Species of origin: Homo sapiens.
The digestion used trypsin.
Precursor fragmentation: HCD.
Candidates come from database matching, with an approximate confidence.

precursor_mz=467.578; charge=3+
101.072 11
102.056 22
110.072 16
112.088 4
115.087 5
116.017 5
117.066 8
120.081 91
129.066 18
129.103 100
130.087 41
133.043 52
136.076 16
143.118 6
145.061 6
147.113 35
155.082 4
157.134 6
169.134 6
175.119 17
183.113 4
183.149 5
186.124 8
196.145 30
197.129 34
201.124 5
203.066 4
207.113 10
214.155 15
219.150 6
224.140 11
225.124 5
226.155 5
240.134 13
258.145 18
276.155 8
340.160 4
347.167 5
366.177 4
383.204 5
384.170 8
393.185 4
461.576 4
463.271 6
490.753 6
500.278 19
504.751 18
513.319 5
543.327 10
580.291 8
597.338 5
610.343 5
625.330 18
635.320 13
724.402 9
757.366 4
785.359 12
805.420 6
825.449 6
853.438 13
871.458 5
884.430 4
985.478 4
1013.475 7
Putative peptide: QIC[Carbamidomethyl]PERIEVEK
Confidence: fairly confident
PTMs: carbamidomethylation on C3
Chemical formula: C59H101N17O20S
Protein match: Structural maintenance of chromosomes protein 6 (SMC6, Q96SB8)
Position in protein: 852-862
Species: Homo sapiens
Observed mass: 1399.712 Da
Labelled peaks:
ion	m/z
a1	101.07
imm E	102.06
imm R-17	112.09
y1-18	129.10
y1-17	130.09
imm C(cam)	133.04
y1	147.11
a2	214.16
b2-18	224.14
b2-17	225.12
y2-18	258.15
y2	276.16
internal PER	383.20
b3-18	384.17
prec-18^3	461.58
y8^2	500.28
b8-18^2	504.75
y9^2	580.29
internal PERIE	625.33
internal PERIEV	724.40